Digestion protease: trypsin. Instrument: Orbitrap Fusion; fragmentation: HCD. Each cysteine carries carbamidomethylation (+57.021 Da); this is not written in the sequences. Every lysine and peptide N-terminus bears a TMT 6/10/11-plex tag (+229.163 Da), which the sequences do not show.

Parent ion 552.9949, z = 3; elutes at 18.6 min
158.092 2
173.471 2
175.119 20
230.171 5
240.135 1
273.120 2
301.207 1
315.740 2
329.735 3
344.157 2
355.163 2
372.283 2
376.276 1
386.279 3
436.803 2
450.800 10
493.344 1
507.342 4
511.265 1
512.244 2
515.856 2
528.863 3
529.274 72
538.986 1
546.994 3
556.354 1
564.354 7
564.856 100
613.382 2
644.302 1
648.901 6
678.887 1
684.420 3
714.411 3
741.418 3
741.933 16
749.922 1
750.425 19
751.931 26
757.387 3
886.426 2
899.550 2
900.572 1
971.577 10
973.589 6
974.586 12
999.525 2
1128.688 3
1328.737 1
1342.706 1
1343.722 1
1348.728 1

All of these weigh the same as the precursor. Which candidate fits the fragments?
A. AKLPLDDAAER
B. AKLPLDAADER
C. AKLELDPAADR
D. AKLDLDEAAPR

AKLELDPAADR, candidate C. Totals of matched b and y ions: 8 for A, 8 for B, 16 for C and 8 for D.

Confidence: very strong, 99%
Identified fragments:
y1-NH3: 158.092
y1: 175.119
tag ion: 230.171
int PAA: 240.135
y2-NH3: 273.120
b1: 301.207
b2^2: 329.735
y3-NH3: 344.157
int DPAA: 355.163
b3^2: 386.279
b4^2: 450.800
b5^2: 507.342
y5-H2O: 511.265
y5-NH3: 512.244
y5: 529.274
p-H2O^3: 546.994
b6^2: 564.856
b7^2: 613.382
y6: 644.302
b8^2: 648.901
y10^2: 678.887
b9^2: 684.420
b10^2: 741.933
y7: 757.387
y8: 886.426